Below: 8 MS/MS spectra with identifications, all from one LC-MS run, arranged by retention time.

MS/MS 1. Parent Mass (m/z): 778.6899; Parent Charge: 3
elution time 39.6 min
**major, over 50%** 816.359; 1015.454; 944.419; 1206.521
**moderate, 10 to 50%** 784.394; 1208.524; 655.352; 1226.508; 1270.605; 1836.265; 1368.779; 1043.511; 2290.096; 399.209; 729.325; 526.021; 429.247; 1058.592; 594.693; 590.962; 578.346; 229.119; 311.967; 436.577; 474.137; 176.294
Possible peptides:
- RNPTSVEC[Carbamidomethyl]FDLAQSNSEHSR | very likely
Modified residues: carbamidomethylation on C8 | Mass error: +1.0 ppm | Matched intensity: 52% | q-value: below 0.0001 | Neutral mass: 2333.048 Da
Fragment assignments: internal-VE (229.119) | y3 (399.209) | b6 (655.352) | y6 (729.325) | b7 (784.394) | y7 (816.359) | b8 (944.419) | y9 (1015.454) | b10 (1206.521)

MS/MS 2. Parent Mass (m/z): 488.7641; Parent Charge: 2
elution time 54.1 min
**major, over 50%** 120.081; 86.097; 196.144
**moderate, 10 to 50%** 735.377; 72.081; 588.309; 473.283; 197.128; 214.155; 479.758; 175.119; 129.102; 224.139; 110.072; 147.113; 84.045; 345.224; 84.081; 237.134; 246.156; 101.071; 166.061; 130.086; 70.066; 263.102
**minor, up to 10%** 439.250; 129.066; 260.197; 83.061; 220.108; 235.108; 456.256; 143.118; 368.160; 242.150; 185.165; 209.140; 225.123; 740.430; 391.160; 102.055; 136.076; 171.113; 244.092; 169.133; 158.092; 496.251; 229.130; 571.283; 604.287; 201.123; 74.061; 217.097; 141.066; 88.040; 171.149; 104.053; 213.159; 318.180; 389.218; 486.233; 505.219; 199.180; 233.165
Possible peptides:
- QLFDQVAR | near certain
Modified residues: none | Mass error: -0.1 ppm | Matched intensity: 63% | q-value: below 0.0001 | Neutral mass: 975.514 Da
Fragment assignments: immonium V (72.081) | immonium Q-NH3 (84.045) | immonium L/I (86.097) | immonium D (88.040) | a1 (101.071) | immonium F (120.081) | internal-VA-CO (143.118) | y1-NH3 (158.092) | internal-VA (171.113) | y1 (175.119) | a2 (214.155) | b2-H2O (224.139) | b2-NH3 (225.123) | y2-NH3 (229.130) | internal-FD-CO (235.108) | b2 (242.150) | internal-DQ (244.092) | y2 (246.156) | internal-FD (263.102) | y3 (345.224) | b3 (389.218) | internal-FDQ (391.160) | y4-NH3 (456.256) | y4 (473.283) | parent-H2O^2+ (479.758) | b4-H2O (486.233) | y5-NH3 (571.283) | y5 (588.309) | y6 (735.377)

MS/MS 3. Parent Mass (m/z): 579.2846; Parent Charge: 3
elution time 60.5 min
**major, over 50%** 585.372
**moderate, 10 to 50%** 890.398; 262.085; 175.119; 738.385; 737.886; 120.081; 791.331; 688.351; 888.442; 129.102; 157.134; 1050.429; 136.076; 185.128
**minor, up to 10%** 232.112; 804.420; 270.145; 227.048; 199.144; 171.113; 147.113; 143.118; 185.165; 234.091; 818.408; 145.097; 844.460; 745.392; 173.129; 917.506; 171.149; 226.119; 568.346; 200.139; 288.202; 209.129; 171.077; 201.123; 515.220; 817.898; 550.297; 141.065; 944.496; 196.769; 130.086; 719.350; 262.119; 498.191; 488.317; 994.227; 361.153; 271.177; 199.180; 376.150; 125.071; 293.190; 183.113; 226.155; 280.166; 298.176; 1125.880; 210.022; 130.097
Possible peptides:
- TC[Carbamidomethyl]VFERENDPSLLR | near certain
Modified residues: carbamidomethylation on C2 | Mass error: -2.3 ppm | Matched intensity: 49% | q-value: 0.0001 | Neutral mass: 1734.832 Da
Fragment assignments: immonium F (120.081) | internal-SL-CO (173.129) | y1 (175.119) | internal-SL-H2O (183.113) | internal-SL (201.123) | a2 (234.091) | b2 (262.085) | y2-NH3 (271.177) | internal-PSL-H2O (280.166) | y2 (288.202) | y5^2+ (293.190) | internal-PSL (298.176) | b3 (361.153) | y4 (488.317) | internal-REND (515.220) | y9^2+ (550.297) | y5-NH3 (568.346) | y5 (585.372) | y11^2+ (688.351) | y12^2+ (737.886) | y12^2+ 13C (738.385) | y13^2+ (817.898)

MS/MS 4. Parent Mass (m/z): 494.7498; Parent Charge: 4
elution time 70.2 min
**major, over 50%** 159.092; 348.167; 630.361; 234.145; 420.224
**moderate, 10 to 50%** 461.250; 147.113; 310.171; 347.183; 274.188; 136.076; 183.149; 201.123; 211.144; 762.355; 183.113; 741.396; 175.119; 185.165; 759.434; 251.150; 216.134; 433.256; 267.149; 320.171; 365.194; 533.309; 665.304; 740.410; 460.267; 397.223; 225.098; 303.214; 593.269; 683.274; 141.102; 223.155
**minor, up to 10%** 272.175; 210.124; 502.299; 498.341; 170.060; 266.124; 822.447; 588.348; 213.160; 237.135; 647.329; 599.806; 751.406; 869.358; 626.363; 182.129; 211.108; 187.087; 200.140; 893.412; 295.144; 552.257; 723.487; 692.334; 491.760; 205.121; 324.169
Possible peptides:
- QVHLWDTNSHQPLWSK | very likely
Modified residues: none | Mass error: +0.0 ppm | Matched intensity: 64% | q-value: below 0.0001 | Neutral mass: 1974.970 Da
Fragment assignments: y1 (147.113) | immonium W (159.092) | internal-PL-CO (183.149) | a2 (200.140) | b2-H2O (210.124) | b2-NH3 (211.108) | internal-PL (211.144) | y2-H2O (216.134) | internal-HL-CO (223.155) | internal-SH (225.098) | y2 (234.145) | internal-VH (237.135) | internal-HL (251.150) | internal-HQ (266.124) | b5-NH3^2+ (324.169) | b3-H2O (347.183) | b3-NH3 (348.167) | b3 (365.194) | internal-PLW (397.223) | y3 (420.224) | b4-H2O (460.267) | b4-NH3 (461.250) | y8^2+ (491.760) | y4 (533.309) | internal-HLWD (552.257) | y5 (630.361) | b5-NH3 (647.329) | b11-NH3^2+ (665.304) | y6-H2O (740.410) | y6-NH3 (741.396) | b6-NH3 (762.355)

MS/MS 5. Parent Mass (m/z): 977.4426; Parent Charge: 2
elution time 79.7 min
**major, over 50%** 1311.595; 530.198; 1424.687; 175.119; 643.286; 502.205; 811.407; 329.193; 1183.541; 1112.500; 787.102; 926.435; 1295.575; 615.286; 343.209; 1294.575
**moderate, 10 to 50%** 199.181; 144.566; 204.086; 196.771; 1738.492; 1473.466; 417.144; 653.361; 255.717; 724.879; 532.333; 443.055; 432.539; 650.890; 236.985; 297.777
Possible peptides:
- GDGYHIQAADDSTFFPGR | very likely
Modified residues: none | Mass error: +2.7 ppm | Matched intensity: 57% | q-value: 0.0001 | Neutral mass: 1952.871 Da
Fragment assignments: y1 (175.119) | y3 (329.193) | a5 (502.205) | b5 (530.198) | a6 (615.286) | b6 (643.286) | y7 (811.407) | y8 (926.435) | y10 (1112.500) | y11 (1183.541) | y12-NH3 (1294.575) | y12-NH3 13C (1295.575) | y12 (1311.595) | y13 (1424.687)

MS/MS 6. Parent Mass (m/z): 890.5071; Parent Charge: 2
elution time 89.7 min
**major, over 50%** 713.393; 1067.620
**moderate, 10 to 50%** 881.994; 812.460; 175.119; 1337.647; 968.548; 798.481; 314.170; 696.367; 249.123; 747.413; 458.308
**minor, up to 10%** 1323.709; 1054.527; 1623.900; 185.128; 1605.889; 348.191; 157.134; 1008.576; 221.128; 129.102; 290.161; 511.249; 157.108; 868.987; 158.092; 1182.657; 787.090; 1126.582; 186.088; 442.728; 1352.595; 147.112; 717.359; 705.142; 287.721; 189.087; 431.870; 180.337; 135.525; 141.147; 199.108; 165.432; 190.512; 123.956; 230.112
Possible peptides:
- RTGAIVDVPVGQELLGR | very likely
Modified residues: none | Mass error: -0.4 ppm | Matched intensity: 68% | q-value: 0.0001 | Neutral mass: 1779.000 Da
Fragment assignments: y1-H2O (157.108) | internal-AI-CO (157.134) | y1-NH3 (158.092) | y1 (175.119) | internal-AI (185.128) | internal-GQ (186.088) | internal-TGA (230.112) | internal-VDV (314.170) | y4 (458.308) | internal-PVGQE (511.249) | b7-NH3 (696.367) | b7 (713.393) | b8 (812.460) | parent-NH3^2+ (881.994) | y9 (968.548) | b10 (1008.576) | y10 (1067.620) | b16 (1605.889) | y16 (1623.900)

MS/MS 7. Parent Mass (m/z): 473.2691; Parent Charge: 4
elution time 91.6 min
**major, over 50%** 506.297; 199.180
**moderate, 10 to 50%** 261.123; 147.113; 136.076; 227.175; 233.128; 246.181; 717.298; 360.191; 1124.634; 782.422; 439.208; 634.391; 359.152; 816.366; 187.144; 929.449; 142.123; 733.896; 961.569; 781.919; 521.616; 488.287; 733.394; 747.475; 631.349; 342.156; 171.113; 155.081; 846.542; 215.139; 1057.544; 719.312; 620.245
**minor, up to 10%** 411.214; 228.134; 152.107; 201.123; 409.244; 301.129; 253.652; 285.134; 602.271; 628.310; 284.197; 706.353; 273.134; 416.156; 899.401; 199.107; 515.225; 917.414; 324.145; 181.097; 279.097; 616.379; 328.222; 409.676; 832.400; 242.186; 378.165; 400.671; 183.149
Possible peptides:
- LLTPGFHYDVLKPYVK | near certain
Modified residues: none | Mass error: +1.2 ppm | Matched intensity: 81% | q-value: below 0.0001 | Neutral mass: 1889.047 Da
Fragment assignments: immonium Y (136.076) | y1 (147.113) | internal-PG (155.081) | internal-TP-CO (171.113) | internal-TP-H2O (181.097) | internal-LT-CO (187.144) | internal-TP (199.107) | a2 (199.180) | internal-LT (215.139) | b2 (227.175) | internal-PY-CO (233.128) | internal-LK (242.186) | y2 (246.181) | y4^2+ (253.652) | internal-PY (261.123) | internal-HY-CO (273.134) | internal-YD (279.097) | internal-FH (285.134) | internal-HY (301.129) | b3 (328.222) | internal-GFH (342.156) | internal-PYV (360.191) | internal-YDV (378.165) | y3 (409.244) | internal-HYD (416.156) | internal-PGFH (439.208) | y4-H2O (488.287) | y4 (506.297) | internal-HYDV (515.225) | y13^3+ (521.616) | internal-PGFHY (602.271) | y10^2+ (631.349) | y5 (634.391) | internal-PGFHYD (717.298) | y12^2+ (733.394) | y12^2+ 13C (733.896) | y6 (747.475) | y13^2+ (781.919) | y13^2+ 13C (782.422) | y7 (846.542) | y8 (961.569) | y9 (1124.634)

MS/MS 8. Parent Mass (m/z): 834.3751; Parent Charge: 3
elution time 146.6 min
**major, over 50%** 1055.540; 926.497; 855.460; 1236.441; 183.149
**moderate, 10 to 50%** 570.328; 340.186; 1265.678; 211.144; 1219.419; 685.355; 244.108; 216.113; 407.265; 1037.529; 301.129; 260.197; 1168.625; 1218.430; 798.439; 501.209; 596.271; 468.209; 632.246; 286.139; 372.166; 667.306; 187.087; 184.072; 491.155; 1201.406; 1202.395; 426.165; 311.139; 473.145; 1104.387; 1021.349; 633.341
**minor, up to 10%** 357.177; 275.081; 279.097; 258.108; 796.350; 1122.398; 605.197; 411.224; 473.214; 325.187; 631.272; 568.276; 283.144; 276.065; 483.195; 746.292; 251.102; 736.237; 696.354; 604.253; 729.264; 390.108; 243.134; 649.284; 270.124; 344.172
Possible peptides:
- GWGAEMNC[Carbamidomethyl]DTNPLEAGLDYFIK | near certain
Modified residues: carbamidomethylation on C8 | Mass error: -0.2 ppm | Matched intensity: 87% | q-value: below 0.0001 | Neutral mass: 2500.103 Da
Fragment assignments: internal-PL-CO (183.149) | internal-PL (211.144) | a2 (216.113) | internal-LE (243.134) | b2 (244.108) | internal-DY-CO (251.102) | internal-GAE (258.108) | y2 (260.197) | internal-NC[Carbamidomethyl] (275.081) | internal-C[Carbamidomethyl]D (276.065) | internal-DY (279.097) | internal-YF-CO (283.144) | internal-GLD (286.139) | b3 (301.129) | internal-YF (311.139) | internal-NPL (325.187) | internal-PLE (340.186) | a4 (344.172) | internal-AGLD (357.177) | b4 (372.166) | internal-NC[Carbamidomethyl]D (390.108) | y3 (407.265) | internal-PLEA (411.224) | internal-DYF (426.165) | a5 (473.214) | b5-H2O (483.195) | internal-NC[Carbamidomethyl]DT (491.155) | b5 (501.209) | y4 (570.328) | a6 (604.253) | b6 (632.246) | y11^2+ (633.341) | y5 (685.355) | b7-NH3 (729.264) | b7 (746.292) | y6 (798.439) | y7 (855.460) | y8 (926.497) | b9 (1021.349) | y9-H2O (1037.529) | y9 (1055.540) | b10-H2O (1104.387) | b10 (1122.398) | y10 (1168.625) | b11-H2O (1218.430) | b11-NH3 (1219.419) | b11 (1236.441) | y11 (1265.678)

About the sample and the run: Species of origin: Dicentrarchus labrax. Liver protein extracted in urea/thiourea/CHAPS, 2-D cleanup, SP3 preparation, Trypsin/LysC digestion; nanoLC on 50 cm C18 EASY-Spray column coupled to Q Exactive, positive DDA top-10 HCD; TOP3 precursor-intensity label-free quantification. Recorded for this sample: material: liver; time: 85 days of feeding. Digestion of the proteins employed trypsin. The instrument was Q Exactive.